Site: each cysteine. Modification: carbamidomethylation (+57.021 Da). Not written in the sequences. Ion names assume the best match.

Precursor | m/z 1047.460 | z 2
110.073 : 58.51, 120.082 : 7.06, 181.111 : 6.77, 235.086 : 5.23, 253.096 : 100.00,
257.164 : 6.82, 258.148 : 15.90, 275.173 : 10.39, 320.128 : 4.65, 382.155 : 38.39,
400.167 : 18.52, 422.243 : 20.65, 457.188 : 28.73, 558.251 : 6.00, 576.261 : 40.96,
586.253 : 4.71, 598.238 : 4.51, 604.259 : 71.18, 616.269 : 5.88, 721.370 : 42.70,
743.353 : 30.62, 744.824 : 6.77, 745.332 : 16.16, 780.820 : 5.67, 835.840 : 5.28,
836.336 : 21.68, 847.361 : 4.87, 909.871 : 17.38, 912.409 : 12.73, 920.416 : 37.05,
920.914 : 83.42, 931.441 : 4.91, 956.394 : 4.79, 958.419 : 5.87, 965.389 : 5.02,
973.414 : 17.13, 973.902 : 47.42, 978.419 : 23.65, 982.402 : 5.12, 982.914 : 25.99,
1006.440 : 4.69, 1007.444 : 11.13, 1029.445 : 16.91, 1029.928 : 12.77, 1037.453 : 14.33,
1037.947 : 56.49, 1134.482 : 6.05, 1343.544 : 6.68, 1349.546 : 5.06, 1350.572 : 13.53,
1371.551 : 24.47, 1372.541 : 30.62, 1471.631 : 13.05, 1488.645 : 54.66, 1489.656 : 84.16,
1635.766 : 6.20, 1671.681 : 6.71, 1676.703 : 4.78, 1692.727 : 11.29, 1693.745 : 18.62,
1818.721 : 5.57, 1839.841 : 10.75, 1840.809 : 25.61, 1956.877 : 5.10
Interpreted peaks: y2+ = 275.173, y3+ = 422.243, y16+ = 1956.877, b2+ = 253.096, b3+ = 400.167, b4+ = 457.188, b5+ = 604.259, y2-H2O+ = 257.164, y2-NH3+ = 258.148, y15-H2O++ = 912.409, b2-H2O+ = 235.086, b3-H2O+ = 382.155, b5-H2O+ = 586.253, a5+ = 576.261, internal-DFG = 320.128, immonium H = 110.073, immonium F = 120.082
Rank 1: HDFGFPEEEFDGHQFQK, probability 0.90
Modified residues: none; Monoisotopic mass: 2092.8915 Da; Matched intensity: 34%; Stretches of unproven order: P6-Q14, Q16-K17

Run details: The sample originates from Homo sapiens. Digestion: trypsin. The experiment used HCD for fragmentation.